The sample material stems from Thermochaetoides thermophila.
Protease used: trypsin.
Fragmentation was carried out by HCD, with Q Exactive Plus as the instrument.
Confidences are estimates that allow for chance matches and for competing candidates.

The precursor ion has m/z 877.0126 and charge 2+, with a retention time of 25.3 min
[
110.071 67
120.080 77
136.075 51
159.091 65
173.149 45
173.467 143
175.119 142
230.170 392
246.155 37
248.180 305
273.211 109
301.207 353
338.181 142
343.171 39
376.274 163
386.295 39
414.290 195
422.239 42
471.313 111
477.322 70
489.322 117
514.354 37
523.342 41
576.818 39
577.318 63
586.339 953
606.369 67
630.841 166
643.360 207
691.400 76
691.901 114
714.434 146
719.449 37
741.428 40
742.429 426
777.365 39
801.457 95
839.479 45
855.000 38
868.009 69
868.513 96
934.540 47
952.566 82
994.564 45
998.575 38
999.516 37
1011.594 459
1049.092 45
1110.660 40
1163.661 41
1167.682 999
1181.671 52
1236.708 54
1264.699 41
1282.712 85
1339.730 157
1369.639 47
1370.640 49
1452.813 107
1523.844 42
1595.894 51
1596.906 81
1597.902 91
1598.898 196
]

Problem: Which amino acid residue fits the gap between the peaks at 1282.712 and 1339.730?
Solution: The two peaks differ by 57.018; this matches glycine (G), residue mass 57.021.

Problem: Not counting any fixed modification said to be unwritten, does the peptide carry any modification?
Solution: Yes, this peptide has a TMT 6/10/11-plex tag on the N-terminus and deamidation on N4.

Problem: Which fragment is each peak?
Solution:
ion	m/z
y1 +R	175.119
y2 +A	246.155
y8	801.457
y10 +PI	1011.594
y11 +V	1110.660
y12 +G	1167.682
y13 +N(+0.98)	1282.712
y14 +G	1339.730
y15 +L	1452.813
b1 +(+229.16)-A	301.207
b2 +L	414.290
b3 +G	471.313
b4 +N(+0.98)	586.339
b5 +G	643.360
b6 +V	742.429
b7 +P	839.479
b8 +I	952.566
b11 +GAT	1181.671
y3-17	343.171
y10-17	994.564
y13-18	1264.699
b11-18	1163.661
a1	273.211
a2	386.295
a6	714.434
prec-18^2+	868.009
tag ion	230.170
prec-18^2+ isotope	868.513

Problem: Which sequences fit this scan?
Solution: {"(+229.16)-ALGN(+0.98)GVPIGATIVNAR": "99%"}

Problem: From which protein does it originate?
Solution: acetylornithine transaminase (CTHT_0015760, G0S227, Chaetomium thermophilum), residues 307 to 322.

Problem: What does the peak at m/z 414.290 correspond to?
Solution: m/z 414.290 is identified as b2, representing the first 2 residues (AL), charge 1+.